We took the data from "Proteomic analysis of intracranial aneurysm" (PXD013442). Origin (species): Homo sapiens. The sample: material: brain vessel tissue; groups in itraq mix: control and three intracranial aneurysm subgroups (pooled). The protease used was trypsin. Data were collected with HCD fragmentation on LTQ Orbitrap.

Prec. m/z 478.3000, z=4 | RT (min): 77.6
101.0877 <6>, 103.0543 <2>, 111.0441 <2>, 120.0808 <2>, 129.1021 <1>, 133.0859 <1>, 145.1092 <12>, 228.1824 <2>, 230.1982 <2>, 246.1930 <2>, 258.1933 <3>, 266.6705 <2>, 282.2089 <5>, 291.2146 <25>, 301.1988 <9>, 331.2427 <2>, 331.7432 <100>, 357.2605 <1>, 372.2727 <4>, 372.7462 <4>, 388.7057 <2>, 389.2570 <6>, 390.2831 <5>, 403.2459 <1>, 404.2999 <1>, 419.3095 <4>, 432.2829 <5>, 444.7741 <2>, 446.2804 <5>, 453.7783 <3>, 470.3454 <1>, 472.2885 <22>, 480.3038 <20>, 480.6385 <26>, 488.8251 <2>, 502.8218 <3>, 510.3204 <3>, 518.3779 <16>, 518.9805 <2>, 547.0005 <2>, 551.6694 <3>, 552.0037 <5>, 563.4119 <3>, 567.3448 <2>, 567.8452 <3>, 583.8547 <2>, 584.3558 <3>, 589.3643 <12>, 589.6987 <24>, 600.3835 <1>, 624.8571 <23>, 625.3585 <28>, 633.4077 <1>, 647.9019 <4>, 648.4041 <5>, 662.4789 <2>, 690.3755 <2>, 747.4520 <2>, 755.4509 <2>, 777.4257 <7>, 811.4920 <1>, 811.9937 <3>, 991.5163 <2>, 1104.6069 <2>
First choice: [iTRAQ4plex]-LVDK[iTRAQ4plex]FLEDVK[iTRAQ4plex]K[iTRAQ4plex] - 99%
PTMs: an iTRAQ 4-plex tag on the N-terminus, an iTRAQ 4-plex tag on K4, an iTRAQ 4-plex tag on K10 and an iTRAQ 4-plex tag on K11 | Mass error: -1.4 ppm | Bonds covered: 10 of 10 | Protein: Alpha-1-antitrypsin (SERPINA1, P01009) | Precursor neutral mass: 1909.171 Da | Stretches of unproven order: none
Fragment matches: 291.2146 -> y1; 563.4119 -> y2; 282.2089 -> y2++; 662.4789 -> y3; 331.7432 -> y3++; 389.2570 -> y4++; 453.7783 -> y5++; 510.3204 -> y6++; 583.8547 -> y7++; 480.3038 -> y8+++; 551.6694 -> y10+++; 258.1933 -> b1; 357.2605 -> b2; 472.2885 -> b3; 372.7462 -> b4++; 446.2804 -> b5++; 502.8218 -> b6++; 567.3448 -> b7++; 624.8571 -> b8++; 444.7741 -> y5-H2O++; 230.1982 -> a1; 372.2727 -> int. VK[iTRAQ4plex]; 120.0808 -> Imm-F; 145.1092 -> cleaved tag; 480.6385 -> y8+++ iso1; 552.0037 -> y10+++ iso1; 567.8452 -> b7++ iso1; 584.3558 -> y7++ iso1; 625.3585 -> b8++ iso1